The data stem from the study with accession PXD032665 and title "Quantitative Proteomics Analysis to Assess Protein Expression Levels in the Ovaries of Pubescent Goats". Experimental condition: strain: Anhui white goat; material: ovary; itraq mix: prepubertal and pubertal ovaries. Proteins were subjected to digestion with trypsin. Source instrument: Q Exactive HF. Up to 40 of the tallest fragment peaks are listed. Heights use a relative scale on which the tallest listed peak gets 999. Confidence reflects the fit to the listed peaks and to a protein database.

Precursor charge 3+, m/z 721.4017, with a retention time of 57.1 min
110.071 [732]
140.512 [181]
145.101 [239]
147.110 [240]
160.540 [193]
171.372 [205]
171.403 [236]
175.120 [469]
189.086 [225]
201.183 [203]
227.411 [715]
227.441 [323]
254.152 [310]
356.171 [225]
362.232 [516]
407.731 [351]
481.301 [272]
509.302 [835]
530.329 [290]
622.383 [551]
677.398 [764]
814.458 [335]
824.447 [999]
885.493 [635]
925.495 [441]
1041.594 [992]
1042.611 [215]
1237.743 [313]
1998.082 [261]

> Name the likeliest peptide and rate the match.
[iTRAQ8plex]-GFLSDTPVGVAHFILER [secure, 99%]

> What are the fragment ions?
mz,ion
110.071,imm. H
175.120,y1
254.152,internal PVG
356.171,internal AHF
362.232,b1
407.731,y6^2
481.301,a2
509.302,b2
530.329,y4
622.383,b3
677.398,y5
814.458,y6
824.447,b5
885.493,y7
925.495,b6
1041.594,y9

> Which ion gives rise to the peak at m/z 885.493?
m/z 885.493, ion y7, the last 7 residues (AHFILER), charge 1+.